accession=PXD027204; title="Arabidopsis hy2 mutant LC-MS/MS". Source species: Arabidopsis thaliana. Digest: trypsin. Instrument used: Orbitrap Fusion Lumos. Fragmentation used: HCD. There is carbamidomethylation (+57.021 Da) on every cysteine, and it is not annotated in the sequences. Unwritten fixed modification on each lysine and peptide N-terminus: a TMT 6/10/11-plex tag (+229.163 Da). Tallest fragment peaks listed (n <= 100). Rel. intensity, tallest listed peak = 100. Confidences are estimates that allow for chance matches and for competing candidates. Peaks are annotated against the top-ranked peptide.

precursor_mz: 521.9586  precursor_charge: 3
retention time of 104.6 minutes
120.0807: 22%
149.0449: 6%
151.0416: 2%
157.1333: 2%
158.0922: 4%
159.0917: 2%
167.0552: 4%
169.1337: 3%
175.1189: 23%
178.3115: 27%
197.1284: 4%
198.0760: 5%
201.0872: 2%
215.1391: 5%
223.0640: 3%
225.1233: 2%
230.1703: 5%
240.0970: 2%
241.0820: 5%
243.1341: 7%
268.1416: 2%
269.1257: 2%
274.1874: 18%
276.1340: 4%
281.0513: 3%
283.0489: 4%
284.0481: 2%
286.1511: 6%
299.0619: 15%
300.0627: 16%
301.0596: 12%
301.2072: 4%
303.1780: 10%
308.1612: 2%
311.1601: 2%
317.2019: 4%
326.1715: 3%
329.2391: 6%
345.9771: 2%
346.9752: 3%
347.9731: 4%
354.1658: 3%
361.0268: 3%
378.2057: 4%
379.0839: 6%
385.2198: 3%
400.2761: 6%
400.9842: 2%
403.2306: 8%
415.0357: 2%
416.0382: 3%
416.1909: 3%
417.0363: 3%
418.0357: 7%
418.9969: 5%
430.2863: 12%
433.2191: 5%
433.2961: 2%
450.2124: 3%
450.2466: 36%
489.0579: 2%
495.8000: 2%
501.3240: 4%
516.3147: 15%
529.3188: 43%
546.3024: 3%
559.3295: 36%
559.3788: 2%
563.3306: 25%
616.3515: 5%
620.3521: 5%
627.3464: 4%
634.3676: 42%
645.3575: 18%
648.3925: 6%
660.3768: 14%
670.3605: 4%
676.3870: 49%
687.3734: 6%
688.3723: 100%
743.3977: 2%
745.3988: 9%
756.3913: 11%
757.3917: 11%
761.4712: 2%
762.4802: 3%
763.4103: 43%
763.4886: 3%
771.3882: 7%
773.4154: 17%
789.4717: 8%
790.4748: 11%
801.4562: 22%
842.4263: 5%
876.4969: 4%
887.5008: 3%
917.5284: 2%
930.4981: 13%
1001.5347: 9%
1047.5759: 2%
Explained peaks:
175.12 → y1+ +R
303.18 → y2+ +Q
450.25 → y3+ +F
563.33 → y4+ +L
634.37 → y5+ +A
763.41 → y6+ +E
876.50 → y7+ +I
317.20 → b1+ +S
430.29 → b2+ +L
559.33 → b3+ +E
688.37 → b4+ +E
801.46 → b5+ +I
930.50 → b6+ +E
1001.53 → b7+ +A
158.09 → y1-NH3+
286.15 → y2-NH3+
433.22 → y3-NH3+
546.30 → y4-NH3+
745.40 → y6-H2O+
670.36 → b4-H2O+
660.38 → a4+
201.09 → int(EA)
215.14 → int(LE-CO)
225.12 → int(LE-H2O)
243.13 → int(LE)
276.13 → int(FQ)
120.08 → F immonium
230.17 → cleaved tag
Best candidate: SLEEIEALFQR
P(correct): 99%
Modifications: only the fixed ones; Theoretical neutral mass: 1562.8507 Da; Mass error: +2.1 ppm; Bonds covered: 10 of 10; Precursor neutral mass: 1562.854 Da